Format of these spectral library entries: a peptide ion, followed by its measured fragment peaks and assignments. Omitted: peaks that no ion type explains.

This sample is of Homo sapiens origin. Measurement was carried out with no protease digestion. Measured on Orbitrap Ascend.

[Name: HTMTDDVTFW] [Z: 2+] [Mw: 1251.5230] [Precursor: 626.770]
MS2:
110.0712 6.1 [immonium H]
120.0808 69.9 [immonium F]
159.0920 14.0 [immonium W]
201.1237 4.4 [int VT]
205.0972 42.8 [y1]
221.1284 10.2 [int TF-CO]
239.1144 10.0 [b2]
249.1237 4.4 [int TF]
332.1087 2.1 [int TDD]
352.1658 36.8 [y2]
442.1844 11.8 [b8-H2O 2+]
451.1900 3.7 [b8 2+]
471.2022 3.1 [b4]
586.2314 9.3 [b5]
683.2438 10.4 [b6-H2O]
701.2560 40.8 [b6]
772.3315 7.7 [a7]
782.3126 13.7 [b7-H2O]
800.3232 32.5 [b7]
883.3622 100.0 [b8-H2O]
901.3727 38.0 [b8]
1030.4305 38.5 [b9-H2O]
1048.4417 33.2 [b9]
Estimated confidence: 99%

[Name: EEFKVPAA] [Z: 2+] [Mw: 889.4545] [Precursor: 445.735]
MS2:
120.0808 13.2 [immonium F]
141.1023 6.7 [int PA-CO]
161.0921 4.7 [y2]
169.0974 6.6 [int PA]
169.1334 1.1 [int VP-CO]
197.1286 1.1 [int VP]
231.0978 11.1 [a2]
241.0821 6.9 [b2-H2O]
258.1450 32.9 [y3]
259.0922 3.4 [b2]
276.1708 18.0 [int FK]
357.2098 6.4 [y4]
375.2394 10.7 [int FKV]
388.1500 3.5 [b3-H2O]
396.2618 2.0 [int KVPA]
472.2921 1.3 [int FKVP]
485.3083 6.1 [y5]
504.2812 2.1 [int EFKV]
516.2458 15.2 [b4-H2O]
615.3141 100.0 [b5-H2O]
632.3763 7.0 [y6]
633.3242 5.0 [b5]
712.3663 8.7 [b6-H2O]
783.4044 18.3 [b7-H2O]
Estimated confidence: 99%

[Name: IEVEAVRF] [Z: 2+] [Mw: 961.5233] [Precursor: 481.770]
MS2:
120.0809 4.1 [immonium F]
166.0866 1.6 [y1]
201.1236 7.5 [int EV-CO]
215.1392 38.7 [a2]
229.1184 5.4 [int EV]
243.1341 31.5 [b2]
300.1557 1.9 [int VEA]
305.1610 1.8 [y2-NH3]
322.1880 4.3 [y2]
342.2032 1.6 [b3]
404.2290 1.2 [y3-NH3]
421.2563 3.2 [y3]
492.2933 19.6 [y4]
603.3253 2.7 [y5-H2O]
621.3360 38.4 [y5]
720.4045 100.0 [y6]
831.4358 9.0 [y7-H2O]
849.4476 44.3 [y7]
Estimated confidence: 99%